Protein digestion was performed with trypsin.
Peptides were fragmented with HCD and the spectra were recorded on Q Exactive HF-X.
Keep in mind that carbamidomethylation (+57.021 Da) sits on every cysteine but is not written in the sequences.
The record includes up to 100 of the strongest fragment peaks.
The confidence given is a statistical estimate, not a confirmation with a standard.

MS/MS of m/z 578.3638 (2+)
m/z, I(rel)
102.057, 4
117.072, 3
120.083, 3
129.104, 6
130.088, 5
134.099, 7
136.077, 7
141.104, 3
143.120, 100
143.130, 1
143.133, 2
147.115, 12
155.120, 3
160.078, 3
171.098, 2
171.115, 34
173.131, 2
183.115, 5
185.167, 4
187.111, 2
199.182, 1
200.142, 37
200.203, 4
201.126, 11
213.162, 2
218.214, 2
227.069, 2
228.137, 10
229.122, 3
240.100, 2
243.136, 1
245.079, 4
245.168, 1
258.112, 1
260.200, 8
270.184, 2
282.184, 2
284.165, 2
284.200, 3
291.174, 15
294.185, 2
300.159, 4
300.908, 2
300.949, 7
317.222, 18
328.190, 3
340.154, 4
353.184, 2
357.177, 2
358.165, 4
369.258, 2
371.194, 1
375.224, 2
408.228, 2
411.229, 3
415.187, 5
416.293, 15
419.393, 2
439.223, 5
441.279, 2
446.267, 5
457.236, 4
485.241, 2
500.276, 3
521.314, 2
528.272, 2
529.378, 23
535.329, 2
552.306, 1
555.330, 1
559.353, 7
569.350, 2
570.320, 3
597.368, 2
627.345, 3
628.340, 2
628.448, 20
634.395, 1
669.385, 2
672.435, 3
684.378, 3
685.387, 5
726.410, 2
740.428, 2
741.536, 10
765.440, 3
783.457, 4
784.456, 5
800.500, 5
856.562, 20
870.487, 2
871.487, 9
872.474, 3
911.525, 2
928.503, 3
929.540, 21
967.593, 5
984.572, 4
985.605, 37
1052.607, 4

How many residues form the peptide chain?
A total of 11 residues.

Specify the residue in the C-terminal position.
Lysine, K.

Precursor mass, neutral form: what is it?
The value is 1154.713 Da, the product of (m/z − 1.00728) and 2.

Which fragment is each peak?
y_1 at 147.115, y_2 at 260.200, y_3 at 317.222, y_4 at 416.293, y_5 at 529.378, y_6 at 628.448, y_7 at 741.536, y_8 at 856.562, y_9 at 985.605, b_2 at 171.115, b_3 at 300.159, b_4 at 415.187, b_5 at 528.272, b_6 at 627.345, b_7 at 740.428, y_1-H2O at 129.104, y_1-NH3 at 130.088, y_9-H2O at 967.593, a_2 at 143.120, a_5 at 500.276, p-H2O(2+) at 569.350, internal LV-CO at 185.167, internal DL-CO at 201.126, internal LV at 213.162, internal ED-H2O at 227.069, internal DL at 229.122, internal IE at 243.136, internal ED at 245.079, internal LVG at 270.184, internal DLV at 328.190, internal IED-H2O at 340.154, internal IED at 358.165, internal VLVG at 369.258, internal DLVL at 441.279, internal EDLV at 457.236, imm(E) at 102.057

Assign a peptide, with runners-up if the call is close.
* GIEDLVLVGIK	secure
Looks chimeric with: GILSVYLNFK (2+, m/z 577.34): b_3 at 284.200, y_2 at 294.185, y_3 at 408.228, y_4 at 521.314, y_5 at 684.378, y_7 at 870.487